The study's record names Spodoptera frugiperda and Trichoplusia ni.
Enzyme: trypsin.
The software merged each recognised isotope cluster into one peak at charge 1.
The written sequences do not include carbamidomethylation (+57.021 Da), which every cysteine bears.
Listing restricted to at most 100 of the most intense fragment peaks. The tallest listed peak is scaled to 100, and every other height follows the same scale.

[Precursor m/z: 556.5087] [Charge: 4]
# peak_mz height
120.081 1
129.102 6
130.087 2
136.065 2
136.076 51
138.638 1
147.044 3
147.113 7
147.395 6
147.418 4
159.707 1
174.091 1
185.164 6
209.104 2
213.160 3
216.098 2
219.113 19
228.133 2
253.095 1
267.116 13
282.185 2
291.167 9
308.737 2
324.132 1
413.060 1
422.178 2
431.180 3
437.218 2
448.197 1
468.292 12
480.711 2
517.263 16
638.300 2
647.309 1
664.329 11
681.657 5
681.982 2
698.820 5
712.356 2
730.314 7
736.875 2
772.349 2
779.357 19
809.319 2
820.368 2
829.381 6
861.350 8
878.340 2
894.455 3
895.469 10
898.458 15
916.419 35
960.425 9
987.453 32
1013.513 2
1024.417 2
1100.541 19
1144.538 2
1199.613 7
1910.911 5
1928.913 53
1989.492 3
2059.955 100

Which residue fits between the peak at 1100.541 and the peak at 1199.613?
Gap 99.072: valine (V), residue mass 99.068.

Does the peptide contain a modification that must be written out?
The answer is no.

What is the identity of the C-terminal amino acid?
The residue is lysine (K).

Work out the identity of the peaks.
y1 (147.113), y3 (291.167), y5 (517.263), y6 (664.329), y7 (779.357), y8 (916.419), y9 (987.453), y10 (1100.541), y11 (1199.613), y18 (1928.913), y19 (2059.955), b7 (809.319), b9 (1024.417), y1-H2O (129.102), y1-NH3 (130.087), y6-NH3 (647.309), y18-H2O (1910.911), b8-H2O (878.340), a2 (267.116), internal VI-CO (185.164), internal AH (209.104), internal VI (213.160), internal SQ (216.098), internal QV (228.133), internal HD (253.095), internal AHD (324.132), internal IAHD (437.218), F immonium (120.081), Y immonium (136.076)

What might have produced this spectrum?
YMDRGEGSQVIAHDFPEGSK (very strong, 99%)

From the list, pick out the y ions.
y1, y3, y5, y6, y7, y8, y9, y10, y11, y18 and y19.

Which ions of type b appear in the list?
b7 and b9.

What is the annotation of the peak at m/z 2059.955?
m/z: 2059.955 | Ion: y19 | Description: the last 19 residues (MDRGEGSQVIAHDFPEGSK), charge 1+

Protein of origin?
Ubiquitin thioesterase (LOC113497178, A0A7E5VVT6, Trichoplusia ni), residues 239 to 258; the same sequence is also encoded elsewhere (other genes: 1).